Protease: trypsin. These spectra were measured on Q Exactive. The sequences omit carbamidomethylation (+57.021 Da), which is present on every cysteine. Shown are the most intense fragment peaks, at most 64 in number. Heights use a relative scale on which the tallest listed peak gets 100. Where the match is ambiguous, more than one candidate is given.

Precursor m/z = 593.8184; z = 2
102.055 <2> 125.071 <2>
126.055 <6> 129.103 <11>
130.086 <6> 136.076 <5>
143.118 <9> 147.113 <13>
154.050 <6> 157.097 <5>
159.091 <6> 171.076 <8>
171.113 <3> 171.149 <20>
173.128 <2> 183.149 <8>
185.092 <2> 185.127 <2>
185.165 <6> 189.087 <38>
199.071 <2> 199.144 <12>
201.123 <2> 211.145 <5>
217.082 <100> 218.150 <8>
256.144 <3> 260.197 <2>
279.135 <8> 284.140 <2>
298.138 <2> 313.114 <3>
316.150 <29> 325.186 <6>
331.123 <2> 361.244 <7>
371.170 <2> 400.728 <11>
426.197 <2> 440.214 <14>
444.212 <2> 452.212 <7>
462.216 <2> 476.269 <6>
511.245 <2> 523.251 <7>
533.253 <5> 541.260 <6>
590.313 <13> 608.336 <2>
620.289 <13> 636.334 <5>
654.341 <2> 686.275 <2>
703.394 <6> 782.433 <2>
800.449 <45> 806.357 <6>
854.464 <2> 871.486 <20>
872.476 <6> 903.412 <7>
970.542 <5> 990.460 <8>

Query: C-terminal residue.
Lysine, i.e. K.

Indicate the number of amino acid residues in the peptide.
The peptide has 11 residues.

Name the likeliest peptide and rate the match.
SEVAPLNDTLK
Assignment confidence: very strong, 99%
Competing matches: none close

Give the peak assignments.
- 147.113: y1
- 260.197: y2
- 361.244: y3
- 476.269: y4
- 590.313: y5
- 703.394: y6
- 800.449: y7
- 400.728: y7++
- 871.486: y8
- 970.542: y9
- 217.082: b2
- 316.150: b3
- 129.103: y1-H2O
- 130.086: y1-NH3
- 782.433: y7-H2O
- 854.464: y8-NH3
- 199.071: b2-H2O
- 298.138: b3-H2O
- 189.087: a2
- 143.118: internal VA-CO
- 171.113: internal VA
- 183.149: internal PL-CO
- 211.145: internal PL
- 313.114: internal NDT-H2O
- 325.186: internal PLN
- 331.123: internal NDT
- 440.214: internal PLND
- 541.260: internal PLNDT
- 654.341: internal PLNDTL
- 102.055: imm. E

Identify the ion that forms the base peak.
The m/z 217.082 peak is b2, meaning the first 2 residues (SE), charge 1+.

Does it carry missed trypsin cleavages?
No missed cleavages.

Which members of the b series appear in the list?
b2 and b3.